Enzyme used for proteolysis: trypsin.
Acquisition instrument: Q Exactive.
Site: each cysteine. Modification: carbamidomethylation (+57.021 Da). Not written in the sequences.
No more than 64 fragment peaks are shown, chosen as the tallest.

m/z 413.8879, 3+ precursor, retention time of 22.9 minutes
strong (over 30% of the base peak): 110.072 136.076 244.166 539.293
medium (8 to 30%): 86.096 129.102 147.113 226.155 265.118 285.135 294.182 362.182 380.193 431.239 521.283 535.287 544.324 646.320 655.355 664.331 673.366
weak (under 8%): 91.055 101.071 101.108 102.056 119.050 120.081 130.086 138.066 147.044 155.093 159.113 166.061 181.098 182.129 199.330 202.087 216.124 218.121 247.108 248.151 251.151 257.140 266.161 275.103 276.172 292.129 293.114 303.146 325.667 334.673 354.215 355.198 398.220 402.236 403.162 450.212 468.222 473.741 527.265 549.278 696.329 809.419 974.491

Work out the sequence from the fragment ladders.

At charge 3+, a precursor m/z of 413.8879 gives a neutral mass of 1238.642 Da.

The y ladder begins at 19.018 (water plus a proton) and is read from the C-terminus:
y1 147.113: +128.095 = K
y2 294.182: +147.069 = F
y3 431.239: +137.057 = H
y4 544.324: +113.085 = L/I
y5 673.366: +129.042 = E
y(n) 974.491: +301.125 = maybe D + W; order not shown
The last y ion falls 265.16 short of MH+, which corresponds to maybe H + K; order not shown

b series, reading in from the N-terminus, initial value a proton (1.007):
b2 266.161: +265.154 = maybe H + K; order not shown
b4 468.222: +202.061 = maybe A + M, or D + S; order not shown
b6 696.329: +228.107 = maybe D + L/I, or E + V, or M + P; order not shown
b7 809.419: +113.090 = L/I
Interval from the last b ion to the full peptide (MH+ less H2O): 412.22 = residues not identified by this step

Across the two ladders, b 468.222 to the complement of y 673.366: 99.07 = V

What the steps support is [gap 265.154][gap 202.061]VELHFK; they leave the rest open. Leu and Ile weigh the same, so both are written L.

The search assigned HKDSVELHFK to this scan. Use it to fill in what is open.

- HK: calculated 265.154, observed 265.154
- DS: calculated 202.059, observed 202.061
Calculated mass 1238.641 Da; observed 1238.642 Da.

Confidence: 99%
Peak annotations:
86.096 → imm L/I
101.108 → imm K
102.056 → imm E
110.072 → imm H
120.081 → imm F
129.102 → y1-H2O
130.086 → y1-NH3
147.113 → y1
216.124 → y3^2
248.151 → b2-H2O
266.161 → b2
276.172 → y2-H2O
294.182 → y2
362.182 → internal-ELH-H2O
380.193 → internal-ELH
398.220 → internal-LHF
431.239 → y3
450.212 → b4-H2O
468.222 → b4
473.741 → b8^2
527.265 → internal-ELHF
544.324 → y4
549.278 → b5-H2O
655.355 → y5-H2O
673.366 → y5
696.329 → b6
809.419 → b7
974.491 → y8